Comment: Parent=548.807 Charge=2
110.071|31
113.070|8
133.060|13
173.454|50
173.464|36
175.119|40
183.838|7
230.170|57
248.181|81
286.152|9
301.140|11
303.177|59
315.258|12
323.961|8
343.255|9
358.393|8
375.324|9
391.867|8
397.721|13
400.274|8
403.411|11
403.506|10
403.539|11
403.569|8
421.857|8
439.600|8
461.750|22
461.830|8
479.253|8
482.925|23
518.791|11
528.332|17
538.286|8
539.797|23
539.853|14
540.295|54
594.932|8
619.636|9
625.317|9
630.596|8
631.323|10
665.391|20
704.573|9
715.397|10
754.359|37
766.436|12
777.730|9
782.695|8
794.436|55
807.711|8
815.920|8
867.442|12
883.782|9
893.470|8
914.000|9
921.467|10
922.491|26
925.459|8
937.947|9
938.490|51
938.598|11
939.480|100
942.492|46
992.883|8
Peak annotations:
y_1 +R 175.119
y_2 +Q 303.177
y_6 754.359
b_1 +(tmt)-L 343.255
b_2 +G 400.274
b_3 +Q 528.332
b_4 +H 665.391
b_5 +E 794.436
b_5(2+) 397.721
b_6 +Q 922.491
b_6(2+) 461.750
y_2-NH3 286.152
a_1 315.258
a_5 766.436
precursor-H2O(2+) 539.797
precursor-NH3(2+) 540.295
immonium H 110.071
cleaved tag 230.170
Candidate: (tmt)-LGQHEQR [0.95]
Formula: C43[13C]4H78N15[15N]O14

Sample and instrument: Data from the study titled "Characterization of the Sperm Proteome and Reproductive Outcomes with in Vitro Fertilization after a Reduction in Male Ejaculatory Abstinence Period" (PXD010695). The sample derives from Homo sapiens. The sample: material: sperm from semen; clinical group: normal. Digestion: trypsin. Measured on Orbitrap Fusion (HCD).